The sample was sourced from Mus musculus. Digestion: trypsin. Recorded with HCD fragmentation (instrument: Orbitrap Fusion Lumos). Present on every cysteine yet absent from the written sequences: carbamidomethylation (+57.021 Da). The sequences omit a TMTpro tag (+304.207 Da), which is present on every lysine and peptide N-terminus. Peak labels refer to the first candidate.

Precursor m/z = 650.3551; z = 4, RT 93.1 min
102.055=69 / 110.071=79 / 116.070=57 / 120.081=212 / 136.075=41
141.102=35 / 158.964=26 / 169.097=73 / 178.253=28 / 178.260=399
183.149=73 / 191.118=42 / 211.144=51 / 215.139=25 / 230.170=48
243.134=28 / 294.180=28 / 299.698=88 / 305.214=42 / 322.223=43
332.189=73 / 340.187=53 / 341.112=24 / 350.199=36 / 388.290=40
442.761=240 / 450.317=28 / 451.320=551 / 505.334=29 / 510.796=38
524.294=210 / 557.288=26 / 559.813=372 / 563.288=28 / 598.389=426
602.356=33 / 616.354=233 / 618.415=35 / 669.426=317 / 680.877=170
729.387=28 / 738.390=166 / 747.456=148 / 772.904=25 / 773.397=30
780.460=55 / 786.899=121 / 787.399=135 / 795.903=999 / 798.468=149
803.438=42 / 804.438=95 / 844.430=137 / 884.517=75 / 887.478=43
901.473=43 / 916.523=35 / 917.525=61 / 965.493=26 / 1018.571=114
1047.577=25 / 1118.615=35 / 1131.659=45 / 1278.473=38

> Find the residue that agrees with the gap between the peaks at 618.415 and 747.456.
Difference 129.041, in line with glutamate (E) (residue mass 129.043).

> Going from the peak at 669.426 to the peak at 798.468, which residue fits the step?
Here the gap is 129.042, a match for glutamate (E) with its residue mass of 129.043.

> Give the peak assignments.
451.320 y1 +K; 598.389 y2 +F; 299.698 y2 2+; 669.426 y3 +A; 798.468 y4 +E; 505.334 b2 +TV; 618.415 b3 +L; 747.456 b4 +E; 884.517 b5 +H; 442.761 b5 2+; 1047.577 b6 +Y; 524.294 b6 2+; 1118.615 b7 +A; 559.813 b7 2+; 616.354 b8 2+ +L; 680.877 b9 2+ +E; 738.390 b10 2+ +D; 795.903 b11 2+ +D; 844.430 b12 2+ +P; 965.493 b14 2+ +LE; 780.460 y4-H2O; 729.387 b10-H2O 2+; 786.899 b11-H2O 2+; 183.149 int PL-CO; 211.144 int PL; 215.139 int LE-CO; 243.134 int LE; 340.187 int PLE; 102.055 imm E; 110.071 imm H; 120.081 imm F; 136.075 imm Y; 305.214 whole tag; 787.399 b11-H2O 2+ M+1

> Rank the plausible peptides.
TVLEHYALEDDPLEAFK - 0.99

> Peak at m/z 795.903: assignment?
m/z 795.903 is assigned as b11 2+, that is, the first 11 residues (TVLEHYALEDD), charge 2+.

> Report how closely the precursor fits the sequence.
From the calculated m/z, 650.3541, an error of +1.5 ppm follows.

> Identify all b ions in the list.
b2, b3, b4, b5, b6, b7, b8, b9, b10, b11, b12 and b14.